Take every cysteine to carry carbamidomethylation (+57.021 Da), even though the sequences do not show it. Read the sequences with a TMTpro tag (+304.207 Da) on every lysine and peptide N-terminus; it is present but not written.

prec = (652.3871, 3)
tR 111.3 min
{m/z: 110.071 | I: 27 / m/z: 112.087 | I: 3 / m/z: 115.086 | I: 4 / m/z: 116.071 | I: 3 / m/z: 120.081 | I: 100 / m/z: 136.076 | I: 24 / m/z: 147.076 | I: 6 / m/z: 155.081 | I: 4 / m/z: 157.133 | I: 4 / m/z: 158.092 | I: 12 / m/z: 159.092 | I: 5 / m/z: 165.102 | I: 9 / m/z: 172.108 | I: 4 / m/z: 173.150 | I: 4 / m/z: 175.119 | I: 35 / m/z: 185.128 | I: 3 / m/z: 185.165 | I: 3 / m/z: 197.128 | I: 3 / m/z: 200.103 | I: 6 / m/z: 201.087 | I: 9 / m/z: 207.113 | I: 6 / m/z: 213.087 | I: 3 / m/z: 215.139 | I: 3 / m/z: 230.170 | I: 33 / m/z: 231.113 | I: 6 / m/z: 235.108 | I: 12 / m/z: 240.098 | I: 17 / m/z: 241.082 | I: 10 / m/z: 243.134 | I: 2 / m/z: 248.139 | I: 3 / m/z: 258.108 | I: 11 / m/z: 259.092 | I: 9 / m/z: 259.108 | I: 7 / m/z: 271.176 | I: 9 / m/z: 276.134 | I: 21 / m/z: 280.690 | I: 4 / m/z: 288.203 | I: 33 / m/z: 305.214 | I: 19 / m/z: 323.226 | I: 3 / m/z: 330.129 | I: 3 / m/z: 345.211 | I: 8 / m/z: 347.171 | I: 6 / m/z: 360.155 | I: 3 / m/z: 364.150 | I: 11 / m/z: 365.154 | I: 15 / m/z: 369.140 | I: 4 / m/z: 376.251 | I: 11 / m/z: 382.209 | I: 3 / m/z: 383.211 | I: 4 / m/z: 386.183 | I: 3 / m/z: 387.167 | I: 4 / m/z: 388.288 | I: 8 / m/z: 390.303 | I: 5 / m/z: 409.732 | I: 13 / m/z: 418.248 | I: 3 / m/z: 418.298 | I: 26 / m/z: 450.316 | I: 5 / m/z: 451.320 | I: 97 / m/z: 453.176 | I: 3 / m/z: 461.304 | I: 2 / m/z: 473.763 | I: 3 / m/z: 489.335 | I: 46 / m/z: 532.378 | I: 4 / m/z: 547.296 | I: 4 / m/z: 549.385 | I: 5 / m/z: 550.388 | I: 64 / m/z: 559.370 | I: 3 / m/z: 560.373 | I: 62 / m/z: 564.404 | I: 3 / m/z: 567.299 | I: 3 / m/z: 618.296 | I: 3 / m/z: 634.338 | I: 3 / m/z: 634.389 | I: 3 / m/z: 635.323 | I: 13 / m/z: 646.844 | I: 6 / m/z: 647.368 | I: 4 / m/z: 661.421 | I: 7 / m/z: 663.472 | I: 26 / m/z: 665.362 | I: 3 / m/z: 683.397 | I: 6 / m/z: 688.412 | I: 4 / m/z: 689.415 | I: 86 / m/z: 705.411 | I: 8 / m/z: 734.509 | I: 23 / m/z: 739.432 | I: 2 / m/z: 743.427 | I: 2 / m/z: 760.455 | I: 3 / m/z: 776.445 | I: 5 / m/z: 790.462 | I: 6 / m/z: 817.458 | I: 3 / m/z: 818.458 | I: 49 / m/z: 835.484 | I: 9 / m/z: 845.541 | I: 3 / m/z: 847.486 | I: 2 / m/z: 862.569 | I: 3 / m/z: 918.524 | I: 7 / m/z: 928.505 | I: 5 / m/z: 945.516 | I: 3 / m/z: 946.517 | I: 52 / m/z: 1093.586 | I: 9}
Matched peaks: 451.32 (y1), 550.39 (y2), 663.47 (y3), 734.51 (y4), 862.57 (y5), 418.30 (b1), 489.34 (b2), 560.37 (b3), 689.42 (b4), 818.46 (b5), 946.52 (b6), 1093.59 (b7), 845.54 (y5-NH3), 928.51 (b6-H2O), 390.30 (a1), 532.38 (a3), 661.42 (a4), 790.46 (a5), 918.52 (a6), 157.13 (int. AL-CO), 172.11 (int. QA-CO), 185.13 (int. AL), 200.10 (int. QA), 201.09 (int. AE), 240.10 (int. EQ-H2O), 241.08 (int. EE-H2O), 248.14 (int. QF-CO), 258.11 (int. EQ), 259.09 (int. EE), 276.13 (int. QF), 330.13 (int. AEE), 347.17 (int. FQA), 120.08 (immonium F), 305.21 (intact tag)
Assignment: LAAEEQFQALVK - 0.99
Modifications: only the fixed ones; Theoretical neutral mass: 1954.1385 Da; Mass error: +0.5 ppm; Intensity explained: 63%; Bond coverage: 11 of 11; Taxon: Homo sapiens

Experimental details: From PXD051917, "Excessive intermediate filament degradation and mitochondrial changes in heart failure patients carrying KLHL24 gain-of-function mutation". In terms of species, the sample is from Homo sapiens. Digest: trypsin. Instrument used: Orbitrap Exploris 480. Fragmentation used: HCD.